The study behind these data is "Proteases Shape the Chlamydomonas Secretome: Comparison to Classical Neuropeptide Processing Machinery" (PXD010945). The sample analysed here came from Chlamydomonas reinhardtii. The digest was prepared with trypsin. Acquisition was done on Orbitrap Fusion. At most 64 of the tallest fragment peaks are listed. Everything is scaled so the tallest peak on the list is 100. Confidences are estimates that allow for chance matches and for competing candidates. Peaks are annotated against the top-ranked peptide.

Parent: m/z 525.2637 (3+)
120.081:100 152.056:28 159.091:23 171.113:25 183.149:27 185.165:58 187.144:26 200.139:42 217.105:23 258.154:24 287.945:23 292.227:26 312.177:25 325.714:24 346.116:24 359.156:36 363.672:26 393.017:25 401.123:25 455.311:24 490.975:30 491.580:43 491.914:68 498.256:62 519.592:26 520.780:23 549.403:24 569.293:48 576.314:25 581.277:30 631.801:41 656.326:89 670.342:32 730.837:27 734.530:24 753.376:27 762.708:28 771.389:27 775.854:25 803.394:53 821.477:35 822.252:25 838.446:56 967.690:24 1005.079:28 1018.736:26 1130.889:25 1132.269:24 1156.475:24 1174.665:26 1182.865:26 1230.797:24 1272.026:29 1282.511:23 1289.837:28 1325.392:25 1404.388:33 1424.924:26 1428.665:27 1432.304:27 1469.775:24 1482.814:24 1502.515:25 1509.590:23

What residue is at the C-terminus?
R (arginine).

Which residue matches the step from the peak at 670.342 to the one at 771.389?
Observed difference: 101.047. Matching residue: threonine (T). Residue mass: 101.048.

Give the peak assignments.
120.081 -> imm. F, 159.091 -> imm. W, 171.113 -> a2, 312.177 -> y2, 359.156 -> internal-TQE, 491.580 -> y12^3+, 491.914 -> y12^3+ M+1, 498.256 -> y3, 519.592 -> prec-17^3+, 569.293 -> y4, 581.277 -> y9^2+, 631.801 -> y10^2+, 656.326 -> y5, 670.342 -> b6, 753.376 -> b7-18, 771.389 -> b7, 803.394 -> y6

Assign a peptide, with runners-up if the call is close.
1. TPITQETFSAWHR 0.99